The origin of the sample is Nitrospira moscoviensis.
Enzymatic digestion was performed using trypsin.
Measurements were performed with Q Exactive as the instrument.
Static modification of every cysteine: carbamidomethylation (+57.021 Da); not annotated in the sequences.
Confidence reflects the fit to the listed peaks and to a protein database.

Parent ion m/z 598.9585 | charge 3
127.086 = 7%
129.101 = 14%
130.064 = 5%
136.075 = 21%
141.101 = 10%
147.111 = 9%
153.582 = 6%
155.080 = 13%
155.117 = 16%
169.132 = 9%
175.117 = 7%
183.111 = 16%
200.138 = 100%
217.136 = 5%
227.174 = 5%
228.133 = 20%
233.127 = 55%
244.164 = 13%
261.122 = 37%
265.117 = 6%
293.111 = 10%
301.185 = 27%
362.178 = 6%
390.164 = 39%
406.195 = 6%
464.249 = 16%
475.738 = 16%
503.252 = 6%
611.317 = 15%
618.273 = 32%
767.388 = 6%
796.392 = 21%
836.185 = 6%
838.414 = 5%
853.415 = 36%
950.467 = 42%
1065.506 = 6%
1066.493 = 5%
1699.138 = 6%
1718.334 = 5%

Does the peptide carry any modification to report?
Negative.

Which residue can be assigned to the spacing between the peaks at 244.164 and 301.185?
The gap comes to 57.021. The residue that fits is glycine (G), residue mass 57.021.

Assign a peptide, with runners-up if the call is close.
1. NIPYELDPGGGAFYGPK 0.99

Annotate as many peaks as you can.
147.111 y1; 244.164 y2; 301.185 y3; 464.249 y4; 611.317 y5; 796.392 y8; 853.415 y9; 950.467 y10; 475.738 y10^2+; 228.133 b2; 129.101 y1-H2O; 200.138 a2; 127.086 internal PG-CO; 155.080 internal PG; 233.127 internal PY-CO; 261.122 internal PY; 265.117 internal YE-CO; 293.111 internal YE; 390.164 internal PYE; 406.195 internal YEL; 618.273 internal PYELD; 136.075 immonium Y

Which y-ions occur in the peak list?
y1, y2, y3, y4, y5, y8, y9 and y10.

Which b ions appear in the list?
b2.